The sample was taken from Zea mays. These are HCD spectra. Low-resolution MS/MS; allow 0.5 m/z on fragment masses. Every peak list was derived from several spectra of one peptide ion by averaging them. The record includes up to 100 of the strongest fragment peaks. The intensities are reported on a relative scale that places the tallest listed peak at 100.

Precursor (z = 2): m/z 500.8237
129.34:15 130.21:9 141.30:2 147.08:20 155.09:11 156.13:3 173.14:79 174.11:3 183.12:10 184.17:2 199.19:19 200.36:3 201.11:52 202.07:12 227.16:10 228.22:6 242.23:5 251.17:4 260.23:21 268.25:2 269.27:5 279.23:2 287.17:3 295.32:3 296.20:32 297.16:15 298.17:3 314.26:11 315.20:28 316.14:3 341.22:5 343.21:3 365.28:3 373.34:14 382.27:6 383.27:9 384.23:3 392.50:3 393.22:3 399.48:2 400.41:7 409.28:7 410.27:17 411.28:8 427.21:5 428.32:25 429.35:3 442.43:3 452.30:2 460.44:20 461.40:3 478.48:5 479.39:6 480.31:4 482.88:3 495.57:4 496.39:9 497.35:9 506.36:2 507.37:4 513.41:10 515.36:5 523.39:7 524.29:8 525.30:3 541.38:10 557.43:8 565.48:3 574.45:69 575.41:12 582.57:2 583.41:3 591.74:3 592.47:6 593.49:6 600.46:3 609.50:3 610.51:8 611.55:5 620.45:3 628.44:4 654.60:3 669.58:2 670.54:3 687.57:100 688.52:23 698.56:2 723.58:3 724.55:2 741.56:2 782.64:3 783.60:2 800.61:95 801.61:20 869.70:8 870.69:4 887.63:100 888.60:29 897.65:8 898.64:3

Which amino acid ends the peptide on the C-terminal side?
That is lysine (K).

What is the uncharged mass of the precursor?
The value is 999.633 Da, the product of (m/z − 1.00728) and 2.

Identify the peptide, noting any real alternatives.
LSLLNSLLK
Estimated confidence: secure
Other contenders: none close

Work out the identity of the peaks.
147.08	y1
173.14	a2
183.12	b2-H2O
201.11	b2
242.23	y2-H2O
260.23	y2
296.20	b3-H2O
314.26	b3
373.34	y3
442.43	y4-H2O
460.44	y4
461.40	y4 isotope
513.41	a5
523.39	b5-H2O
541.38	b5
557.43	y5-NH3
574.45	y5
575.41	y5 isotope
610.51	b6-H2O
628.44	b6
669.58	y6-H2O
687.57	y6
688.52	y6 isotope
723.58	b7-H2O
741.56	b7
782.64	y7-H2O
800.61	y7
801.61	y7 isotope
869.70	y8-H2O
870.69	y8-H2O isotope
887.63	y8
888.60	y8 isotope

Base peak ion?
m/z 687.57 is identified as y6, representing the last 6 residues (LNSLLK), charge 1+.